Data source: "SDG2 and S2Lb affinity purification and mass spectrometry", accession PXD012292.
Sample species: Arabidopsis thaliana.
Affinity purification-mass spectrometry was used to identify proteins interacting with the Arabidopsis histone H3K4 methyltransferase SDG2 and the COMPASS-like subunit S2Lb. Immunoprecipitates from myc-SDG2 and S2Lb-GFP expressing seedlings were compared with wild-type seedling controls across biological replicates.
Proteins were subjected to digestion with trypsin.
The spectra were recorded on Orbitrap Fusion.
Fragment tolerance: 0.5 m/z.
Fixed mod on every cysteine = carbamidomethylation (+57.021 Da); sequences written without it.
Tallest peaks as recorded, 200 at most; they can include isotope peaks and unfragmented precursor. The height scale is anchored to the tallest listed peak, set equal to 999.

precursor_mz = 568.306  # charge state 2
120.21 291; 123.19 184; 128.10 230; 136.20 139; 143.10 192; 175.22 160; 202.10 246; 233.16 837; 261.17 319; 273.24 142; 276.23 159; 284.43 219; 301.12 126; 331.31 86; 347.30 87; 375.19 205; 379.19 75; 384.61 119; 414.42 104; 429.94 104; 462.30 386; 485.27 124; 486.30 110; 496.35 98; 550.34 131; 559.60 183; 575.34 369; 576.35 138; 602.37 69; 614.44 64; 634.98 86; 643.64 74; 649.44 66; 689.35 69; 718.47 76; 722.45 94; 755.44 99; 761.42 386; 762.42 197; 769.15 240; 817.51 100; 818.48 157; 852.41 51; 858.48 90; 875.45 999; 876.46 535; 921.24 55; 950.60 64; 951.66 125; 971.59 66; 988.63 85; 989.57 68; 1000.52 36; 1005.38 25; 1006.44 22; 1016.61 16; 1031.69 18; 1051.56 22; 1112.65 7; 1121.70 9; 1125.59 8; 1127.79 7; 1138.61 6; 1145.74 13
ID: FLNWLWTR
Match probability: 0.99
Modified residues: none
Elemental formula: C57H78N14O11
Calculated monoisotopic mass: 1134.5974 Da
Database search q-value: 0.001
Taxon: Arabidopsis thaliana
Measured neutral mass: 1134.597 Da
Interpreted peaks:
175.22,y1
233.16,a2
261.17,b2
276.23,y2
347.30,a3
375.19,b3
462.30,y3
559.60,p-H2O^2+
575.34,y4
576.35,y4 M+1
761.42,y5
762.42,y5 M+1
858.48,y6-NH3
875.45,y6
876.46,y6 M+1
971.59,y7-NH3
988.63,y7
989.57,y7 M+1